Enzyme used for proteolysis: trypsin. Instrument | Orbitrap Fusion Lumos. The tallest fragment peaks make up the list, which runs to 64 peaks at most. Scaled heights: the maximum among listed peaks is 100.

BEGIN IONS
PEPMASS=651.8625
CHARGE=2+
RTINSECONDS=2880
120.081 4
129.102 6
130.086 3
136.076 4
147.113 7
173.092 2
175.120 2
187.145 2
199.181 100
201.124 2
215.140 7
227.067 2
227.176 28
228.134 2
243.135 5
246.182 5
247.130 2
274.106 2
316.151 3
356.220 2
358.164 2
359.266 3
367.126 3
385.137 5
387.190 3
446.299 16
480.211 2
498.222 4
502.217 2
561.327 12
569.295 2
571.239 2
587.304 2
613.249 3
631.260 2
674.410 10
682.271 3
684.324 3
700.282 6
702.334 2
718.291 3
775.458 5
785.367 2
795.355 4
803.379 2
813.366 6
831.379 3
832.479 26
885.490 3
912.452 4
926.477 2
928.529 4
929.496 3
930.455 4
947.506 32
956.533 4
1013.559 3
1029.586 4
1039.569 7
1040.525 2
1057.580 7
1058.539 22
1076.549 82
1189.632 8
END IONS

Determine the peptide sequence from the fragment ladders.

The precursor appears at m/z 651.8625 with charge 2+; its neutral mass is 1301.710 Da.

y ladder from the C-terminus, baseline water + proton = 19.018:
y1 147.113: +128.095 = K
y2 246.182: +99.069 = V
y3 359.266: +113.084 = L/I
y4 446.299: +87.033 = S
y5 561.327: +115.028 = D
y6 674.410: +113.083 = L/I
y7 775.458: +101.048 = T
y8 832.479: +57.021 = G
y9 947.506: +115.027 = D
y10 1076.549: +129.043 = E
y11 1189.632: +113.083 = L/I
Gap between the last y ion and the whole peptide (MH+): 113.09 = L/I

b series, read from the N-terminus, beginning at a proton (1.007):
b2 227.176: +226.169 = a gap consistent with L/I + L/I
b3 356.220: +129.044 = E

It matches LIEDGTLDSLVK, which is 1301.708 Da by calculation. Note that the steps do not separate L from I.

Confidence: near certain
Peak assignments: a2 at 199.181, y10 at 1076.549, y9 at 947.506, b2 at 227.176, y8 at 832.479, y10-H2O at 1058.539, y4 at 446.299, y5 at 561.327, y6 at 674.410, y11 at 1189.632, y1 at 147.113, int TL at 215.140, y1-H2O at 129.102, y2 at 246.182, y7 at 775.458, int IE at 243.135, y3 at 359.266, y9-H2O at 929.496, y1-NH3 at 130.086, int DGTL at 387.190, int LDS at 316.151, int SL at 201.124, int TL-CO at 187.145, b3 at 356.220, int DGT at 274.106, int IED at 358.164